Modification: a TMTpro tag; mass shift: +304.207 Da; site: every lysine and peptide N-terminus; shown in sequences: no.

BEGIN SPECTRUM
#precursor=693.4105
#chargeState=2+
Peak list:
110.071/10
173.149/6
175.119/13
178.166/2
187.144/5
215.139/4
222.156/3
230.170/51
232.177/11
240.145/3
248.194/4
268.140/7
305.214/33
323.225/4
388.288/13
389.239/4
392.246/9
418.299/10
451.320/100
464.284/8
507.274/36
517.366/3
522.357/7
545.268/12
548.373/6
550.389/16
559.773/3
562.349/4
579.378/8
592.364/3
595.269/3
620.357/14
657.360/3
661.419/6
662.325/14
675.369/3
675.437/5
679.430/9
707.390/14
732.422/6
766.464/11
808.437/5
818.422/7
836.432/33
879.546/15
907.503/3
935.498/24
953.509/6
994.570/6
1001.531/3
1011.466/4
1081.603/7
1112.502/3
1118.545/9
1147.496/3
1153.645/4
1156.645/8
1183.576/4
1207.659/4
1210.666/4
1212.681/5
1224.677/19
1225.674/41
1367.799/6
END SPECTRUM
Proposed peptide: SDLSEVK
Posterior probability: 0.99
Formula: C48[13C]14H106N10[15N]4O20; Monoisotopic mass: 1384.8059 Da; Precursor mass error: +0.4 ppm; Source protein: NGFI-A-binding protein 1 (Nab1, Q61122); Organism: Mus musculus; Residues whose order the peaks leave open: none
Peaks accounted for: 451.32 y1, 507.27 b2, 836.43 b5, 305.21 whole tag, 935.50 b6, 550.39 y2, 879.55 y5, 620.36 b3, 707.39 b4, 766.46 y4, 679.43 y3, 392.25 b1, 818.42 b5-H2O, 661.42 y3-H2O, 994.57 y6, 808.44 a5, 907.50 a6, 592.36 a3

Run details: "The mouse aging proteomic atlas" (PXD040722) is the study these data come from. Organism(s): Mus musculus. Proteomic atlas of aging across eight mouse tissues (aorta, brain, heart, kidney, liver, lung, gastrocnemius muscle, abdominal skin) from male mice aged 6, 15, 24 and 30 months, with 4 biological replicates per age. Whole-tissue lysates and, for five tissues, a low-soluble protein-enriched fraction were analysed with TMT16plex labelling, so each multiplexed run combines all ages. The sample: strain: C57BL/6J; genotype: wild type; mixed in run: ages 6, 15, 24 and 30 months. The proteins underwent trypsin digestion. The instrument was Orbitrap Fusion Lumos.